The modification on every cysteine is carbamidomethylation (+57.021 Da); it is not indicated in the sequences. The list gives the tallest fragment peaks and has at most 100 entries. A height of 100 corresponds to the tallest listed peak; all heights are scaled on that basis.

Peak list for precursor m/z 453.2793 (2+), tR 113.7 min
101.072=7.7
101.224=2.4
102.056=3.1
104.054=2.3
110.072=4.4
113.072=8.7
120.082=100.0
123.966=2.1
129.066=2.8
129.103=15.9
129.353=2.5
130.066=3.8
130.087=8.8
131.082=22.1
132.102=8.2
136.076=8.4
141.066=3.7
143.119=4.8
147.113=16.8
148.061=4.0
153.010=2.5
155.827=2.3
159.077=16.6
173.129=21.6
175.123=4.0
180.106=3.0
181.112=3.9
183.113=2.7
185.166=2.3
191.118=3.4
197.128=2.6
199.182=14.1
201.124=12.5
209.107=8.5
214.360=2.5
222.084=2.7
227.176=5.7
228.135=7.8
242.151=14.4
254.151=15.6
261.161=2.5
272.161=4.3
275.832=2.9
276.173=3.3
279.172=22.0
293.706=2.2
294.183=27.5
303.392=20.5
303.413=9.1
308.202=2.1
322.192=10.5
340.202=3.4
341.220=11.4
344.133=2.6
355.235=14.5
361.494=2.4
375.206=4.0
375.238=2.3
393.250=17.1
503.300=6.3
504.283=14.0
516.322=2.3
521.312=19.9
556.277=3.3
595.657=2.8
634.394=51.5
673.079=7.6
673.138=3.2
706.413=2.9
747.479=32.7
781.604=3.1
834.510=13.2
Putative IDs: {"ASLLQVFK": "99%"}
PTMs: none
Theoretical neutral mass: 904.5382 Da
Precursor error: +6.4 ppm
Measured neutral mass: 904.544 Da
Residues the ladder does not order: none
Identified fragments:
101.072,Q immonium
120.082,F immonium
129.103,y_1-H2O
130.087,y_1-NH3
131.082,a_2
141.066,b_2-H2O
147.113,y_1
159.077,b_2
173.129,SL-CO internal
183.113,SL-H2O internal
199.182,LL-CO internal
201.124,SL internal
227.176,LL internal
228.135,QV internal
242.151,LQ internal
254.151,b_3-H2O
261.161,y_4++
272.161,b_3
276.173,y_2-H2O
294.183,y_2
341.220,LQV internal
355.235,LLQ internal
375.206,QVF internal
375.238,y_3-H2O
393.250,y_3
503.300,y_4-H2O
504.283,y_4-NH3
521.312,y_4
634.394,y_5
747.479,y_6
834.510,y_7

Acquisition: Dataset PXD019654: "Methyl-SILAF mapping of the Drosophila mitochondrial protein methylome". Taxonomy: Drosophila melanogaster. Cleaved with trypsin. The fragments were produced by HCD.